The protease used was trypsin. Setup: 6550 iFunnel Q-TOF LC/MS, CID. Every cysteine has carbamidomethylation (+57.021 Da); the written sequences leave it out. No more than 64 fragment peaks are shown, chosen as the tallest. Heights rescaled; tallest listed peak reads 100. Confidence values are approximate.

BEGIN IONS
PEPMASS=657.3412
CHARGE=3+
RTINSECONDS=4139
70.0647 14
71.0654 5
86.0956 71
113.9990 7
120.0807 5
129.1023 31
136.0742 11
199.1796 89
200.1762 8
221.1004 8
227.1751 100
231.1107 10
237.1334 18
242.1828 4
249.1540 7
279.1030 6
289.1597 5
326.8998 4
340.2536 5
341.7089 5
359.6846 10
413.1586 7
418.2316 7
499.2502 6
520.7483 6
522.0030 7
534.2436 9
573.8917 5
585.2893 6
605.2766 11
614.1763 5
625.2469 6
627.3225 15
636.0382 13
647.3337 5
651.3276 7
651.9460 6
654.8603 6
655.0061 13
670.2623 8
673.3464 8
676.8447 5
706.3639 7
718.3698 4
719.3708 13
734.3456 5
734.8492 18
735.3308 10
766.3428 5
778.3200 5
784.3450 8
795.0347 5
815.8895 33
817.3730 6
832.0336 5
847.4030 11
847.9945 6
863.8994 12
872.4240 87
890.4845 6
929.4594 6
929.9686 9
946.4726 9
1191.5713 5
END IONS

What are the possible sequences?
LLLYDYDKVELANMNR
Chance of being right: 0.99
Runners-up: -

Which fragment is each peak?
imm L/I at 86.0956, imm Y at 136.0742, a2 at 199.1796, b2 at 227.1751, y2 at 289.1597, b3 at 340.2536, y6++ at 359.6846, y4 at 534.2436, y5 at 605.2766, parent-H2O+++ at 651.3276, y11++ at 676.8447, y6 at 718.3698, y12++ at 734.3456, y13++ at 815.8895, y7 at 847.4030, y14-NH3++ at 863.8994, y14++ at 872.4240, y8-NH3 at 929.4594, y8 at 946.4726

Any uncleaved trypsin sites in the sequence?
Yes, 1; the enzyme did not cut after K8.

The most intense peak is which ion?
The ion b2 accounts for m/z 227.1751: the first 2 residues (LL), charge 1+.

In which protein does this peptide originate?
Ubiquitin-like modifier-activating enzyme 5 (L484_005507, W9RVL0, Morus notabilis), residues 112 to 127.